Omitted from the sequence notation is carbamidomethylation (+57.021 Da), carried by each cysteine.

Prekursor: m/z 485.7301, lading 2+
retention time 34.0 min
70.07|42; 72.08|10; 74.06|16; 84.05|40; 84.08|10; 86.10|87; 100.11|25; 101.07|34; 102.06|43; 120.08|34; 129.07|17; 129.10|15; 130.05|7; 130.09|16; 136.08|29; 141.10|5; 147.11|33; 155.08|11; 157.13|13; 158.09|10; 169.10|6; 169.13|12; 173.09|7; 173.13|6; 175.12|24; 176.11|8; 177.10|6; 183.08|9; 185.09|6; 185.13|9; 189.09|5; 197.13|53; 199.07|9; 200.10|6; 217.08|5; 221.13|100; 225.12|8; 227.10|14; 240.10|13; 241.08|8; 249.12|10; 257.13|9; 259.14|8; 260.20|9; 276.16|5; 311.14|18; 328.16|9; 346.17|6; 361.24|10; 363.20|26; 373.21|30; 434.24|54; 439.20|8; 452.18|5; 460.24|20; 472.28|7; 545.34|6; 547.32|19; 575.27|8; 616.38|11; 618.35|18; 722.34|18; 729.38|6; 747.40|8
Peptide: TFFDSPEK, 99%
Modified residues: none
Chemical formula: C45H63N9O15
Calculated mass: 969.4444 Da
Share of listed intensity explained: 38%
Bonds covered: 5 of 7
Peak identities: 147.11 is y1 +K; 373.21 is y3 +PE; 460.24 is y4 +S; 575.27 is y5 +D; 722.34 is y6 +F; 249.12 is b2 +TF; 129.10 is y1-H2O; 130.09 is y1-NH3; 74.06 is a1; 221.13 is a2; 70.07 is imm. P; 84.05 is imm. E-H2O; 84.08 is imm. K-NH3; 102.06 is imm. E; 120.08 is imm. F
Likely co-fragmented peptide: EAQQYSEALASTR (3+, m/z 485.24): 175.12 is y1; 363.20 is y3; 434.24 is y4; 547.32 is y5; 618.35 is y6; 747.40 is y7

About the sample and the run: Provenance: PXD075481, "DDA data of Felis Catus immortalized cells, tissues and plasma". This one is from Felis catus. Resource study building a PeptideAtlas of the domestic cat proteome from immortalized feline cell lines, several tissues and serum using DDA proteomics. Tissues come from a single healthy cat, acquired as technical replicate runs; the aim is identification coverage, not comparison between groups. Recorded for this sample: material: brain tissue; health: healthy. Proteins were digested with trypsin. MS2 spectra: HCD, acquired on Q Exactive HF.